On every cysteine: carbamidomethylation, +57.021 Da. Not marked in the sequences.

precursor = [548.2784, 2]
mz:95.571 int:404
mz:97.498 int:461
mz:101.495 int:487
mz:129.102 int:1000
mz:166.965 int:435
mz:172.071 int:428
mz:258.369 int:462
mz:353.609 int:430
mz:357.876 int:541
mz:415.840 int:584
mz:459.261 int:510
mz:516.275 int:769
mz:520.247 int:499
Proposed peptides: {"NGIKYPEM(ox)K": 0.90}
Modifications: oxidation on M8
Formula: C48H78N12O15S
Calculated monoisotopic mass: 1094.5430 Da
Precursor error: -0.7 ppm
Explained intensity: 27%
Cleavages seen: 2 of 8
Protein match: Glycosyltransferase (BATR1942_14760, A0ABM5M178)
Organism: Bacillus atrophaeus
Precursor neutral mass: 1094.542 Da
Fragment annotation: 129.102 y1-H2O | 520.247 y4 | 172.071 b2

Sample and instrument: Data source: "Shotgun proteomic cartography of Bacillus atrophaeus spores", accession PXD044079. The sample was taken from Bacillus atrophaeus ATCC 9372. Recorded for this sample: strain: ATCC 9372; material: spores; extract: SDS-PAGE single band, trypsin digest. Proteolytic enzyme: trypsin. The measurements were made on Q Exactive HF.